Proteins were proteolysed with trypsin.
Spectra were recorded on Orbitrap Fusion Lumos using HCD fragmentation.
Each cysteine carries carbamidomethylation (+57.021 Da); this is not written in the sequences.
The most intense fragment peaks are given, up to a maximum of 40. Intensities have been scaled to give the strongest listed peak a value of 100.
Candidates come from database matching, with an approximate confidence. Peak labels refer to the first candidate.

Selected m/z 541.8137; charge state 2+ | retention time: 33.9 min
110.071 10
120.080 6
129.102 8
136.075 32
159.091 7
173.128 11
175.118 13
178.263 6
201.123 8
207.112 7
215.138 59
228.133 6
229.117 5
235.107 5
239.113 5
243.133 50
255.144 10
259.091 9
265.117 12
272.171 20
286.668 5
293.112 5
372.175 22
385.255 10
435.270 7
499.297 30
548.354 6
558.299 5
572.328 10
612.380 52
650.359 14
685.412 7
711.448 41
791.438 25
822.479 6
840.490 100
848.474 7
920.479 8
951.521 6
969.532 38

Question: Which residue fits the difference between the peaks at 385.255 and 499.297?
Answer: Between the peaks lies a gap of 114.042, matching asparagine (N), for which the residue mass is 114.043.

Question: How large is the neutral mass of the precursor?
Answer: M = (m/z − 1.00728) × 2 = 1081.613 Da.

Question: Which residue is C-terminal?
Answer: The residue is arginine (R).

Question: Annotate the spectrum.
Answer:
  175.118 y1 +R
  272.171 y2 +P
  385.255 y3 +L
  499.297 y4 +N
  612.380 y5 +L
  711.448 y6 +V
  840.490 y7 +E
  969.532 y8 +E
  243.133 b2 +IE
  372.175 b3 +E
  255.144 y2-NH3
  822.479 y7-H2O
  951.521 y8-H2O
  215.138 a2
  201.123 internal EV-CO
  228.133 internal LN
  229.117 internal EV
  259.091 internal EE

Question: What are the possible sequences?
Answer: IEEVLNLPR, 0.99

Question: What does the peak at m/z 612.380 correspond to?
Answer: m/z 612.380 = y5; the last 5 residues (LNLPR), charge 1+.

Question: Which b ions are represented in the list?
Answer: b2 and b3.